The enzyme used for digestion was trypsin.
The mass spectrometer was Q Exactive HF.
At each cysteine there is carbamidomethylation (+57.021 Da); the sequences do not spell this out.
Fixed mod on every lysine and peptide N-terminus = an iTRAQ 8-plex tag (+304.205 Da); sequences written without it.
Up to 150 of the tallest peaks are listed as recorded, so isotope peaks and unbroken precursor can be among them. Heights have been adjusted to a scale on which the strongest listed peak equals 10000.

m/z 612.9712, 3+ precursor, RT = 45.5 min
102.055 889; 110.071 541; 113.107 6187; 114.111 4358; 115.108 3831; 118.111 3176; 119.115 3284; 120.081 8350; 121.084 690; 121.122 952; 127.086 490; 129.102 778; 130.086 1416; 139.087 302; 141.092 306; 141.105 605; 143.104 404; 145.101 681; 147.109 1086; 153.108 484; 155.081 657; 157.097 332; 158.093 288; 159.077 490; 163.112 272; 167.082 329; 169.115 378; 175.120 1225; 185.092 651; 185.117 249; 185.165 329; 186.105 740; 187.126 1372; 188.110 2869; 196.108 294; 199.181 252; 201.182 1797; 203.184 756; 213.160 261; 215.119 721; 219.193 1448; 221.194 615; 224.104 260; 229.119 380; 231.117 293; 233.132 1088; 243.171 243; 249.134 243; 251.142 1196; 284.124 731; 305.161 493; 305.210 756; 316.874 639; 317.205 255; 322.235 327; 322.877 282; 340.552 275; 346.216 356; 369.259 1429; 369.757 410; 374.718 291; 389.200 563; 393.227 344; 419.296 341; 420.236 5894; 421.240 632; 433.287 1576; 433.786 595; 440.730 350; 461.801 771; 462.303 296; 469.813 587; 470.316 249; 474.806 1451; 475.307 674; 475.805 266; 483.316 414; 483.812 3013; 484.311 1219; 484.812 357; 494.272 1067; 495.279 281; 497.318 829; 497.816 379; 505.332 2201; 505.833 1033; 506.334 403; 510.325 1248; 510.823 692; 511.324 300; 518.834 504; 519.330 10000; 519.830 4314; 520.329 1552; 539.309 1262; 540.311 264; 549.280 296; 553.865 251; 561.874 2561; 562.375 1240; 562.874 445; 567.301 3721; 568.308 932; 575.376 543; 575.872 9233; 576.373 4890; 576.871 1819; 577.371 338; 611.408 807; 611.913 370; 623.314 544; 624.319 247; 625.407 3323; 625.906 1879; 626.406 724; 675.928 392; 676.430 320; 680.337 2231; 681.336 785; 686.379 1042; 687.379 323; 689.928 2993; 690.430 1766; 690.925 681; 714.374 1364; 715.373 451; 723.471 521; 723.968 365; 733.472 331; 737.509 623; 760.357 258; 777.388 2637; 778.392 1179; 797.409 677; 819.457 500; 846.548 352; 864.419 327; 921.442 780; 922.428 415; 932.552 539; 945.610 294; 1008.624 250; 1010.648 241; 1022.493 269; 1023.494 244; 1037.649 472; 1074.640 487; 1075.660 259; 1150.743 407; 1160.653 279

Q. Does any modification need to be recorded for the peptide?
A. No, none to report.

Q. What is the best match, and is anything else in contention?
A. DFFTTGSPGETAFR
Posterior probability: 0.99

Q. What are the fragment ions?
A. reporter ion (113.107), b1 (420.236), reporter ion (114.111), reporter ion (115.108), b2 (567.301), reporter ion (119.115), reporter ion (118.111), y7 (777.388), y6 (680.337), b3 (714.374), a2 (539.309), y1 (175.120), y7 M+1 (778.392), y4 (494.272), a3 (686.379), reporter ion (121.122), b2 M+1 (568.308), Imm-E (102.055), y6 M+1 (681.336), y9 (921.442), intact tag (305.210), int. PGE (284.124), b4-H2O (797.409), b1 M+1 (421.240), y7++ (389.200), y5 (623.314), y2-NH3 (305.161), b3 M+1 (715.373), y3 (393.227), y8 (864.419), a3 M+1 (687.379), y1-NH3 (158.093), y4 M+1 (495.279), y10 (1022.493), a2 M+1 (540.311), y7-NH3 (760.357), y5 M+1 (624.319), y10 M+1 (1023.494)

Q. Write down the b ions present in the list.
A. b1, b2 and b3.